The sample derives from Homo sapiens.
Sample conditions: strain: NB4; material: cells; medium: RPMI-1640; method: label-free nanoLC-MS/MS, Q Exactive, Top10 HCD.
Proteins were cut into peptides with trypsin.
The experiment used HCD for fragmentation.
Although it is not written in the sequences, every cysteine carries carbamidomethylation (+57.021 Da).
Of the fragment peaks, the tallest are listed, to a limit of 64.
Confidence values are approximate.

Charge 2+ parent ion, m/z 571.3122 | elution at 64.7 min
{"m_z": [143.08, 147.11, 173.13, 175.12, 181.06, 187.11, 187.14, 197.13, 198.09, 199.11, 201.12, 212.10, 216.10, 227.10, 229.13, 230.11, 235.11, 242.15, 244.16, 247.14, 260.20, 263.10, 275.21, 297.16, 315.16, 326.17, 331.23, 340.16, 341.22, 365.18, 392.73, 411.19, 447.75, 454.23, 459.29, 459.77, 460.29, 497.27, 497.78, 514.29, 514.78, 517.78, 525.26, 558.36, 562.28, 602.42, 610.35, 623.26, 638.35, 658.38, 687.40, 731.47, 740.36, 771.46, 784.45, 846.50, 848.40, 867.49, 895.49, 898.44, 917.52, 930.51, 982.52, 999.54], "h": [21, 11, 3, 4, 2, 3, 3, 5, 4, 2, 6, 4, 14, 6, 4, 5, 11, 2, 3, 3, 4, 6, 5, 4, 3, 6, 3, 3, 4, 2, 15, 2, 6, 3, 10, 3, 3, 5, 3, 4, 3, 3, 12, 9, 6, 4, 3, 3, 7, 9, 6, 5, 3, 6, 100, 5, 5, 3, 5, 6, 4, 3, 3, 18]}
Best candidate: [Carbamyl]-VSQPEVGAAIK [almost certain, 99%]
Elemental formula: C49H84N14O17
Error: -3.5 ppm
Intensity explained: 62%
Bond coverage: 10 of 10
Source protein: Telomeric repeat-binding factor 2-interacting protein 1 (TERF2IP, Q9NYB0)
Protein positions: 306-316
Protein's organism: Homo sapiens
Measured neutral mass: 1140.610 Da
Order not shown by the fragments: none
Assignments: 147.11 = y1, 260.20 = y2, 331.23 = y3, 459.29 = y5, 558.36 = y6, 687.40 = y7, 784.45 = y8, 392.73 = y8^2+, 999.54 = y10, 143.08 = b1, 230.11 = b2, 740.36 = b7, 895.49 = y9-NH3, 447.75 = y9-H2O^2+, 982.52 = y10-NH3, 212.10 = b2-H2O, 340.16 = b3-H2O, 198.09 = int. SQ-H2O, 199.11 = int. PE-CO, 216.10 = int. SQ, 227.10 = int. PE, 326.17 = int. PEV, 454.23 = int. QPEV, 525.26 = int. PEVGAA